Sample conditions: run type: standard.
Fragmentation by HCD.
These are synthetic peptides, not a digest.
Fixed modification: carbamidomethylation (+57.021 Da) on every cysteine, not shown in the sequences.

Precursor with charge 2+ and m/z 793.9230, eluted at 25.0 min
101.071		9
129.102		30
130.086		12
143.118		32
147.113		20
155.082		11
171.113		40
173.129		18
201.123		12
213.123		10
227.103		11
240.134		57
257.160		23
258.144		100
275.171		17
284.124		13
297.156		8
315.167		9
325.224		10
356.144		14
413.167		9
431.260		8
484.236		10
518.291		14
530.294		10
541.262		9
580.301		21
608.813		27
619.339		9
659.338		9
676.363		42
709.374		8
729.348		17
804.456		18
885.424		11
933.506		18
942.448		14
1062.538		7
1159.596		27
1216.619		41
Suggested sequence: GLSLGPEEKGTSGVQK [very strong]
Calculated mass: 1585.8312 Da | Matched intensity: 90% | Bond coverage: 13 of 15 | Order not fixed by the main ion series: G1-L2, G13-V14
Matched peaks:
b3	258.144
b3-H2O	240.134
y7	676.363
y12	1216.619
b2	171.113
a2	143.118
y1-H2O	129.102
y12^2+	608.813
y11	1159.596
y2-H2O	257.160
y11^2+	580.301
y1	147.113
int(LS-CO)	173.129
y9	933.506
y8	804.456
y2	275.171
y5	518.291
int(PEE)	356.144
int(GPE)	284.124
int(LS)	201.123
y1-NH3	130.086
int(PE)	227.103
int(GP)	155.082
int(PEEK)	484.236
int(GPEE)	413.167
y7-NH3	659.338
int(EKG)	315.167
Q immonium	101.071
int(PEEKG)	541.262
y6	619.339
y4	431.260
int(EKG-H2O)	297.156
y10	1062.538